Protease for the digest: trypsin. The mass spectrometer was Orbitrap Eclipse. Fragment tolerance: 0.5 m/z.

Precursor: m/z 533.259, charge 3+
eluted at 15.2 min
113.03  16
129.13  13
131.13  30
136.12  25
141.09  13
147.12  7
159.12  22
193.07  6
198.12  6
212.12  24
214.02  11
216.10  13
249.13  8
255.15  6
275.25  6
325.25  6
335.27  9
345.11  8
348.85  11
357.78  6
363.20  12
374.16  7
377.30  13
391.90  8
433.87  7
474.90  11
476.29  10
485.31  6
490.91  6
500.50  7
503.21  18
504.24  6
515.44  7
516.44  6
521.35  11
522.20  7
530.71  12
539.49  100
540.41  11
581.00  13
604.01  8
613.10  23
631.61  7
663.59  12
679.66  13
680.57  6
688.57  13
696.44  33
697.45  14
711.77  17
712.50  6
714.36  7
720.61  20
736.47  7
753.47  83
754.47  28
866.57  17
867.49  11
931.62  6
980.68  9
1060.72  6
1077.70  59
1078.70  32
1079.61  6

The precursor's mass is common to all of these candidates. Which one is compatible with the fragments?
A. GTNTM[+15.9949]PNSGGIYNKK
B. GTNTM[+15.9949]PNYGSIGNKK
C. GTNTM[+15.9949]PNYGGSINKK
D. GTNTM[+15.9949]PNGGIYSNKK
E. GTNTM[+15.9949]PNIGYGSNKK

Option E: GTNTM[+15.9949]PNIGYGSNKK. Matched b and y ions: 14 for A, 14 for B, 14 for C, 15 for D and 19 for E.

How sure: very high, 99%
Explained peaks: 147.12 y1, 275.25 y2, 476.29 y4, 696.44 y6, 348.85 y6^2+, 753.47 y7, 377.30 y7^2+, 866.57 y8, 433.87 y8^2+, 980.68 y9, 490.91 y9^2+, 1077.70 y10, 539.49 y10^2+, 613.10 y11^2+, 663.59 y12^2+, 720.61 y13^2+, 159.12 b2, 374.16 b4, 521.35 b5, 129.13 y1-18, 515.44 y5-18, 736.47 y7-17, 604.01 y11-18^2+, 141.09 b2-18, 255.15 b3-18, 503.21 b5-18, 714.36 b7-18, 357.78 b7-18^2+, 131.13 a2, 136.12 immonium Y, 697.45 y6 isotope, 754.47 y7 isotope, 867.49 y8 isotope, 1078.70 y10 isotope